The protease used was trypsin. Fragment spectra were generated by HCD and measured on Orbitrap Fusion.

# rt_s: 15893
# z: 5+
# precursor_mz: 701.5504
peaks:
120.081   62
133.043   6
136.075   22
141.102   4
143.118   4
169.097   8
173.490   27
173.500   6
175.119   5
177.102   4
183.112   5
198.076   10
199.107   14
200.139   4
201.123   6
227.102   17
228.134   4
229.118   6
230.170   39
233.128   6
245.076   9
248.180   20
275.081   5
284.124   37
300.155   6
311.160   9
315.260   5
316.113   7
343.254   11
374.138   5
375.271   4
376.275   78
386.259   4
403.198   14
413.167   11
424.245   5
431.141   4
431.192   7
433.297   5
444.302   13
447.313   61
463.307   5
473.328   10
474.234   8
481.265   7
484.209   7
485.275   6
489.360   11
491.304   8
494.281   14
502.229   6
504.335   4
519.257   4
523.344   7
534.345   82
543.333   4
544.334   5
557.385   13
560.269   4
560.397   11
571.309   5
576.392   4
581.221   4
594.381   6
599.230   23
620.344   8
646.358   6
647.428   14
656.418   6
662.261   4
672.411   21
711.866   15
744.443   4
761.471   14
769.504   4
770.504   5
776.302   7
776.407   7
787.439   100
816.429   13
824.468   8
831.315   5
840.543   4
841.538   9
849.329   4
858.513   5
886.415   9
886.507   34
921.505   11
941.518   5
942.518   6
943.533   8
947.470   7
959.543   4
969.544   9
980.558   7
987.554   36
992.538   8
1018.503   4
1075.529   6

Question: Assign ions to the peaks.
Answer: y1 +K(+229.16) at 376.275, y2 +A at 447.313, y3 +S at 534.345, y4 +L at 647.428, y5 +N at 761.471, y6 +C(+57.02) at 921.505, y7 +A at 992.538, y11++ at 711.866, b1 +(+229.16)-L at 343.254, b2 +T at 444.302, b3 +I at 557.385, b4 +D at 672.411, b5 +D at 787.439, b6 +V at 886.507, b7 +T at 987.554, y5-NH3 at 744.443, b7-H2O at 969.544, a1 at 315.260, a6 at 858.513, int PA-CO at 141.102, int PA at 169.097, int VT-H2O at 183.112, int TP at 199.107, int NL-CO at 200.139, int VT at 201.123, int PE at 227.102, int NL at 228.134, int ID at 229.118, int DE at 245.076, int C(+57.02)N at 275.081, int PAD at 284.124, int ADE at 316.113, int PADE at 413.167, int DEAD at 431.141, int PEGF at 431.192, int PEGFA at 502.229, int PADEAD at 599.230, int PEGFAC(+57.02) at 662.261, Imm-F at 120.081, Imm-C(cam) at 133.043, Imm-Y at 136.075, tag ion at 230.170

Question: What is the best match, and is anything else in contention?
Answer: (+229.16)-LTIDDVTPADEADYSFVPEGFAC(+57.02)NLSAK(+229.16) (99%)

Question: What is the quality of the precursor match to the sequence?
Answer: The expected m/z is 701.5517, making the error -1.8 ppm.